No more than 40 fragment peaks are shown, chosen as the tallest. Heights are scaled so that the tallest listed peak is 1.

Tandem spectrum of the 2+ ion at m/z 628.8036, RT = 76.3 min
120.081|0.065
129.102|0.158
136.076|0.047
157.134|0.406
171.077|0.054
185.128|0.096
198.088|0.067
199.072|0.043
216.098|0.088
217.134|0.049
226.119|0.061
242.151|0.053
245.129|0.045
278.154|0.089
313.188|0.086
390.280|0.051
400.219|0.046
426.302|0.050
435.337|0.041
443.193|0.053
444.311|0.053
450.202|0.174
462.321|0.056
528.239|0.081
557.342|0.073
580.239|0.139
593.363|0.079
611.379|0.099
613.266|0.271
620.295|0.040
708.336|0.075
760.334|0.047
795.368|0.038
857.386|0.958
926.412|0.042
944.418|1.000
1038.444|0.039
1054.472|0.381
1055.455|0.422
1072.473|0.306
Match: ALQSPFYGDKM (high, 99%)
Formula: C57H85N13O17S | Error: +1.5 ppm | Intensity explained: 83% | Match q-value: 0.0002 | Stretches of unproven order: A1-L2, G8-D9, K10-M11
Assigned peaks: 120.081 = Imm-F, 136.076 = Imm-Y, 157.134 = a2, 185.128 = b2, 198.088 = int QS-H2O, 216.098 = int QS, 217.134 = int PF-CO, 242.151 = int LQ, 245.129 = int PF, 278.154 = y2, 313.188 = b3, 400.219 = b4, 450.202 = y4, 580.239 = int PFYGD, 613.266 = y5, 620.295 = parent-NH3²⁺, 708.336 = int PFYGDK, 760.334 = y6, 857.386 = y7, 926.412 = y8-H2O, 944.418 = y8, 1054.472 = y9-H2O, 1055.455 = y9-NH3, 1072.473 = y9

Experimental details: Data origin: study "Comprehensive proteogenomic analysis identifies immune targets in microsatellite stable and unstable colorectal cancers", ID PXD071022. The sample was sourced from Homo sapiens. Recorded for this sample: material: primary tumor tissue (colon); clinical group: gastrointestinal stromal tumor; extract: HLA class I peptides (W6/32 immunoprecipitation). Take into account that no protease digestion was applied to these peptides. Data were collected on Orbitrap Ascend.